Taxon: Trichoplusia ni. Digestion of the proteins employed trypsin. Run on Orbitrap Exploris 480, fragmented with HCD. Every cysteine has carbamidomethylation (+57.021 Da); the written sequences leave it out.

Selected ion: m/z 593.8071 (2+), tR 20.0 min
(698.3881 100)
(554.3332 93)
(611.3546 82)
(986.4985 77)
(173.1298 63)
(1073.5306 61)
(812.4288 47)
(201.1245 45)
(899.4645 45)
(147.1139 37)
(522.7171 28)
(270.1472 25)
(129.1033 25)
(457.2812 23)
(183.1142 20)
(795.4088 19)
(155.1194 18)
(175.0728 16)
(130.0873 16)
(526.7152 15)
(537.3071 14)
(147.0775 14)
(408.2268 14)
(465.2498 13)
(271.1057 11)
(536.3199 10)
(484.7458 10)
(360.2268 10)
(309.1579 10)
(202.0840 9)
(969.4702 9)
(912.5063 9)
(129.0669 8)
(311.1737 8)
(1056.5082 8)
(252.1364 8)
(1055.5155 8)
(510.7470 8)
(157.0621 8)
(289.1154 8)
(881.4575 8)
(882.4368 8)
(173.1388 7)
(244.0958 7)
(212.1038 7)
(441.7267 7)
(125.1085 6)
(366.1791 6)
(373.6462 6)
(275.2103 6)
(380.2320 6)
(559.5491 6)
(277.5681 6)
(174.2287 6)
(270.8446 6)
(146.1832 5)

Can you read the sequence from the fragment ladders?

For the precursor at m/z 593.8071 in charge state 2+, the neutral mass is 1185.600 Da.

For the y series, read from the C-terminus and start from water plus a proton (19.018):
y1 147.1139: +128.0961 = K
y3 360.2268: +213.1129 = a mass that would fit G + R, or N + V
y4 457.2812: +97.0544 = P
y5 554.3332: +97.0520 = P
y6 611.3546: +57.0214 = G
y7 698.3881: +87.0335 = S
y8 812.4288: +114.0407 = N
y9 899.4645: +87.0357 = S
y10 986.4985: +87.0340 = S
y11 1073.5306: +87.0321 = S
MH+ exceeds the last y ion by 113.08, corresponding to L/I

Together the steps give LSSSNSGPP[213.1129 Da]K, with each open stretch written as its mass. Leu and Ile weigh the same, so both are written L.

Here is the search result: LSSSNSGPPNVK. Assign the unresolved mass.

NV weighs 213.111, for the gap of 213.1129.
Whole peptide: calculated 1185.599 Da, measured 1185.600.

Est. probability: 0.99
Assignments: 698.3881 y7, 554.3332 y5, 611.3546 y6, 986.4985 y10, 173.1298 a2, 1073.5306 y11, 812.4288 y8, 201.1245 b2, 899.4645 y9, 147.1139 y1, 270.1472 b3-H2O, 129.1033 y1-H2O, 457.2812 y4, 183.1142 b2-H2O, 795.4088 y8-NH3, 175.0728 internal-SS, 130.0873 y1-NH3, 537.3071 y5-NH3, 147.0775 internal-SS-CO, 408.2268 internal-PPNV, 271.1057 internal-SSN-H2O, 484.7458 y10-H2O^2, 360.2268 y3, 309.1579 internal-PPN, 202.0840 internal-SN, 969.4702 y10-NH3, 311.1737 internal-PNV, 1056.5082 y11-NH3, 252.1364 internal-GPP, 1055.5155 y11-H2O, 157.0621 internal-SS-H2O, 289.1154 internal-SSN, 881.4575 y9-H2O, 882.4368 y9-NH3, 212.1038 internal-PN, 441.7267 y9-NH3^2, 366.1791 internal-GPPN